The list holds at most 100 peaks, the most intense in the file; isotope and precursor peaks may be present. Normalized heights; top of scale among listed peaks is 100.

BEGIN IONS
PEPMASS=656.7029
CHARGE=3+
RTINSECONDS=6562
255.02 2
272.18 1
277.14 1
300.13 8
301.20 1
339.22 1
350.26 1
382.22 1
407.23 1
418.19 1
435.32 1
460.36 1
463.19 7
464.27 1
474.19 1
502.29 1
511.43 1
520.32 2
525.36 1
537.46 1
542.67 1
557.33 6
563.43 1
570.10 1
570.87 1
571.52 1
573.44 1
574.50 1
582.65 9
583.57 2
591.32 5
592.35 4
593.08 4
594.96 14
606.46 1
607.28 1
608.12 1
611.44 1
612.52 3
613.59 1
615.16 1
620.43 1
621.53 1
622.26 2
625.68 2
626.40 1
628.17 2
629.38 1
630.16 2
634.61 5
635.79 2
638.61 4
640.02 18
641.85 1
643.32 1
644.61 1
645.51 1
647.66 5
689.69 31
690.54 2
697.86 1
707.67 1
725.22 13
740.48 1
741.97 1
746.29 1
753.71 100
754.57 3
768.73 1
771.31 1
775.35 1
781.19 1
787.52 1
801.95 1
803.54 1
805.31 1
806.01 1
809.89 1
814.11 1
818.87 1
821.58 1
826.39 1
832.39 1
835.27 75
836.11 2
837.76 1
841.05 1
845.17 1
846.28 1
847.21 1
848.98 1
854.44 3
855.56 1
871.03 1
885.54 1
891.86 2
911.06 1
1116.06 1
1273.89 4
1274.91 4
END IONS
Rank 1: DALYGAVDPNAIRPLVVGK
Match confidence: 0.90
Modifications: none
Monoisotopic mass: 1967.0840 Da
Share of listed intensity explained: 73%
Bond coverage: 8 of 18
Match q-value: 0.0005
Source protein: Amidophosphoribosyltransferase (purF, P65831)
Stretches of unproven order: D1-A2, P9-R13, P14-K19
Fragment matches: b3 300.13, b4 463.19, b4 isotope 464.27, y16+++ 557.33, y11++ 582.65, b6 591.32, y17+++ 594.96, y6 612.52, y6 isotope 613.59, y12++ 640.02, y13++ 689.69, y14++ 725.22, y15++ 753.71, y16++ 835.27, y17++ 891.86

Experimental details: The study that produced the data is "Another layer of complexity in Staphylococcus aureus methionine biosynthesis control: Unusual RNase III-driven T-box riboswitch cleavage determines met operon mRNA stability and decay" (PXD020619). Sample: Staphylococcus aureus subsp. aureus str. Newman. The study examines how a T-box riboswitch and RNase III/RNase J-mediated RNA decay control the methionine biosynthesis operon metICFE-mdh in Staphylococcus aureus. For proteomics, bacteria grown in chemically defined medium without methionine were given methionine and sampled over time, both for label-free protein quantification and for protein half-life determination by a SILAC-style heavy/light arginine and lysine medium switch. Experimental condition: strain: Newman; material: cells; medium: chemically defined medium without methionine; treatment: methionine addition after methionine deprivation; dose: 10 mM methionine; time: 60 min after methionine addition; method: Orbitrap Elite, label-free. Digestion protease: trypsin. Ions fragmented via CID. Expect fragment mass errors of up to 0.5 m/z.